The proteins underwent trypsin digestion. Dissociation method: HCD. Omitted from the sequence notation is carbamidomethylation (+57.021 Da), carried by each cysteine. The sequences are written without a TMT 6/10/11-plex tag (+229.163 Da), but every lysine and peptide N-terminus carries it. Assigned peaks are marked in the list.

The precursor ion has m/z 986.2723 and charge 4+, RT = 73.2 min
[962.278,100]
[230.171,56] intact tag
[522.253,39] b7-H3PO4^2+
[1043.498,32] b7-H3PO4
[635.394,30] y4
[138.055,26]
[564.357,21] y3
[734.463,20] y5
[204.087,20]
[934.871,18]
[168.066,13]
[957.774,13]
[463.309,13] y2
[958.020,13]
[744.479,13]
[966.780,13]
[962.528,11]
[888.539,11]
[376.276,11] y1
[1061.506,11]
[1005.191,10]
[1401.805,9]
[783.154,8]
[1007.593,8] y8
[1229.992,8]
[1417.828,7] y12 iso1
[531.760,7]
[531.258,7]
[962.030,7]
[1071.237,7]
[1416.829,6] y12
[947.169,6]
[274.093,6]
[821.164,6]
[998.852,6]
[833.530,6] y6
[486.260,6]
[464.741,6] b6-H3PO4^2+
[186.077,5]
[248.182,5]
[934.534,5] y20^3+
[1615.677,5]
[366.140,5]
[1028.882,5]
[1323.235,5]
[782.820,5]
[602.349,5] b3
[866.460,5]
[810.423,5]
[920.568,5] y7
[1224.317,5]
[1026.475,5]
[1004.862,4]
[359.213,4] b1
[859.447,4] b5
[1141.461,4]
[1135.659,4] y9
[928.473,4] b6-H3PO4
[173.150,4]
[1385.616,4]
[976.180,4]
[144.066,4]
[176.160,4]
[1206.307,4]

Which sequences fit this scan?
1) ESRQES(ph)DPEDDDVKKPALQSSVVATSK [0.98]

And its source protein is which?
Pinin (Pnn, O35691), residues 95 to 121.

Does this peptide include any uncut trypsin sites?
Yes: after R3 and K14 (2 in all).

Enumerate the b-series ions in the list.
b1, b3 and b5.

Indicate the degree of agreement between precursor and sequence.
m/z calculated: 986.2683. Resulting error: +4.0 ppm.